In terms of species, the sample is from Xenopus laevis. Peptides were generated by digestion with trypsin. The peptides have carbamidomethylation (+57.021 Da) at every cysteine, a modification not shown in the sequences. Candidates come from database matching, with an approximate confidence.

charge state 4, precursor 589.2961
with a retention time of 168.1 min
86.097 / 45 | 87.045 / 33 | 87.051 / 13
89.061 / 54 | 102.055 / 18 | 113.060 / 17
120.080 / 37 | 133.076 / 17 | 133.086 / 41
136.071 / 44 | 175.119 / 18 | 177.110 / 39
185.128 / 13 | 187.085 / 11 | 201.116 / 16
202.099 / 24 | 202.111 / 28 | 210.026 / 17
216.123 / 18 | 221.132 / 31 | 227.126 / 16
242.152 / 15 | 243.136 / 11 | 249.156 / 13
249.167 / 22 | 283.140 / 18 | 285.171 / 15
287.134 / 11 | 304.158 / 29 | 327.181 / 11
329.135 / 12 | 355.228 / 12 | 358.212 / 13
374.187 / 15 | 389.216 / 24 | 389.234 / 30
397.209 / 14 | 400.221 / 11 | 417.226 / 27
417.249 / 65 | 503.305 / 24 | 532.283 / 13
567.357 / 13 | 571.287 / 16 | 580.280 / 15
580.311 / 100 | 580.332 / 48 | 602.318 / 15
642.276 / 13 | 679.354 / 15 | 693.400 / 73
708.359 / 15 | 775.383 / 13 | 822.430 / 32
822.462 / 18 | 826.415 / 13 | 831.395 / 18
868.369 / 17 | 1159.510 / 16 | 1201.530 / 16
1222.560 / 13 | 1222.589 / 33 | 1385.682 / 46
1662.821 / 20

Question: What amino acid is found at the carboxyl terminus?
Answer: That is arginine (R).

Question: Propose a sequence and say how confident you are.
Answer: LAGLCSSHPGLEYFELYLER
P(correct): 99%
Also possible: none

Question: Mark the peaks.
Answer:
86.097  imm(L/I)
102.055  imm(E)
120.080  imm(F)
175.119  y1
185.128  b2
242.152  b3
287.134  y2-NH3
304.158  y2
355.228  b4
397.209  internal-PGLE
400.221  y3-NH3
417.249  y3
580.311  y4
602.318  b6
679.354  y10-NH3++
693.400  y5
822.430  y6
826.415  b8
831.395  b15++
1222.589  b12
1385.682  b13